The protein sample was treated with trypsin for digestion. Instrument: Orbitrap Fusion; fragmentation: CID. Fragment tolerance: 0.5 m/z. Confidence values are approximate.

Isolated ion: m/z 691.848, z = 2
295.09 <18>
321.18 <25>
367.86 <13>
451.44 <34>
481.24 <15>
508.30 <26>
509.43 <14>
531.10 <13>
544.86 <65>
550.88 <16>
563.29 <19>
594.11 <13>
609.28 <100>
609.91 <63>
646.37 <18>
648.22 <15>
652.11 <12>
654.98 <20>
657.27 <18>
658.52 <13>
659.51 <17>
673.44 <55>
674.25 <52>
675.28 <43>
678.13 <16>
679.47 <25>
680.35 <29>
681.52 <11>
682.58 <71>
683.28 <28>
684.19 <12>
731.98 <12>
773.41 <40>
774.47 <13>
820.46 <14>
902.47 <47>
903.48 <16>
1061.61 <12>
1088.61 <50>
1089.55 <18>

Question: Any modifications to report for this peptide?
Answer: Yes, namely a TMTpro tag on the N-terminus.

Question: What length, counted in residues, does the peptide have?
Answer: 8 residues long.

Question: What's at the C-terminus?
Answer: Residue: phenylalanine (F).

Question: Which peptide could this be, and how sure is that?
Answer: [TMTpro]-EEPIEWEF, good

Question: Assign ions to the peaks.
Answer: 295.09 (y2), 481.24 (y3), 820.46 (y6), 563.29 (b2), 773.41 (b4), 902.47 (b5), 1088.61 (b6), 682.58 (parent-18^2), 774.47 (b4 isotope), 903.48 (b5 isotope), 1089.55 (b6 isotope)

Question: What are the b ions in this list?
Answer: b2, b4, b5 and b6.

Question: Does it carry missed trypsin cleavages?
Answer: No.

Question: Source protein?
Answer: Homeobox protein cut-like 1 (CUX1, P39880), residues 1498 to 1505.